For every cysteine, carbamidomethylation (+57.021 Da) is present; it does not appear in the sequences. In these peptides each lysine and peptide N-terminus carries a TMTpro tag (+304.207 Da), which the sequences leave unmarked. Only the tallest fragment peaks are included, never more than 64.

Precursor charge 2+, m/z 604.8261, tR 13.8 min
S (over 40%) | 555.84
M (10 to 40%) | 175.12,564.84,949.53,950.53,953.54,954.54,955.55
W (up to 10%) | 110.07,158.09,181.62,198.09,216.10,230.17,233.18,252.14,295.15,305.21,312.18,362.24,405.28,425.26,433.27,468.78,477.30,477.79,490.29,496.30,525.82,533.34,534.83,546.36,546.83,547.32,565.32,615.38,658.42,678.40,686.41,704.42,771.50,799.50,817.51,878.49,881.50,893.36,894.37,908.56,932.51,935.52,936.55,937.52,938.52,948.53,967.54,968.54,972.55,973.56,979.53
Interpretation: QLS(+79.97)ALHR
Confidence in the match: 99%
PTMs: phosphorylation on S3 | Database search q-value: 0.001 | Source protein: Large ribosomal subunit protein eL15 (RPL15, P61313) | Residues: 32-38 | Observed mass: 1207.638 Da | Order not fixed by the main ion series: none
Annotated peaks: [(110.07, "Imm-H"), (158.09, "y(1)-NH3"), (175.12, "y(1)"), (295.15, "y(2)-NH3"), (305.21, "intact tag"), (312.18, "y(2)"), (405.28, "a(1)"), (425.26, "y(3)"), (433.27, "b(1)"), (468.78, "b(6)-H3PO4^2+"), (496.30, "y(4)"), (546.36, "b(2)"), (555.84, "parent-H3PO4^2+"), (565.32, "y(5)-H3PO4"), (615.38, "b(3)-H3PO4"), (678.40, "y(6)-H3PO4"), (686.41, "b(4)-H3PO4"), (799.50, "b(5)-H3PO4"), (936.55, "b(6)-H3PO4")]

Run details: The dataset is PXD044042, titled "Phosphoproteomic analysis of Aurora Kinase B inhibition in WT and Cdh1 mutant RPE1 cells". Organism(s): Homo sapiens. The study asks how inhibition of Aurora kinase B with barasertib changes protein phosphorylation in wild-type and Cdh1 mutant RPE1 cells. Conditions were multiplexed with TMT16 labelling, and phosphopeptides were enriched and analysed; both runs hold the pooled labelled mix. Sample details: strain: RPE1; material: cells; tmt mix: wild type and Cdh1 mutant, barasertib and untreated. Cleaved with trypsin. The peptide ions were fragmented by HCD; the mass spectrometer was Orbitrap Eclipse.